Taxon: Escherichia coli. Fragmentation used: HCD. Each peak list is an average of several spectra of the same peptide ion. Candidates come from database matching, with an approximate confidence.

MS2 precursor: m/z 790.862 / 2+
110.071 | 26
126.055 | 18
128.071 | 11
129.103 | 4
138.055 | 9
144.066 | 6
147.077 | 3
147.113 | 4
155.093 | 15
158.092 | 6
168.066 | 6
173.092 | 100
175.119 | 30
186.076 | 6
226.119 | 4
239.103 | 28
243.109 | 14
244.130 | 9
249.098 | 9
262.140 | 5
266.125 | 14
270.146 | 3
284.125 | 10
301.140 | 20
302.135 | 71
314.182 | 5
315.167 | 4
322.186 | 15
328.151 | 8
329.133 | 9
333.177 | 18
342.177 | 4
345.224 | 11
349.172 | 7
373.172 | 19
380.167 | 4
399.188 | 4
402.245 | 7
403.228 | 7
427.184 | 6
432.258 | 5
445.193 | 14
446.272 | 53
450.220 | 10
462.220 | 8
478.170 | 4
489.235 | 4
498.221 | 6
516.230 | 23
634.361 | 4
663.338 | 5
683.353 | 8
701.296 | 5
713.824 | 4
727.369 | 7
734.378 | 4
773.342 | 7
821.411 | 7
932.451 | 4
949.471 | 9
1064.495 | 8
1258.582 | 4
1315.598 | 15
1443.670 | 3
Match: HQGGHDQSAGAGTTTR 99%
Monoisotopic mass: 1579.7087 Da
From protein: Catalase-peroxidase (katG, P13029)
Stretches of unproven order: G10-T15
Peak labels:
| m/z | ion |
|---|---|
| 175.119 | y1 |
| 663.338 | y7 |
| 734.378 | y8 |
| 821.411 | y9 |
| 949.471 | y10 |
| 1064.495 | y11 |
| 1258.582 | y13 |
| 1315.598 | y14 |
| 1443.670 | y15 |
| 266.125 | b2 |
| 380.167 | b4 |
| 158.092 | y1-NH3 |
| 932.451 | y10-NH3 |
| 713.824 | y15-NH3++ |
| 249.098 | b2-NH3 |
| 110.071 | immonium H |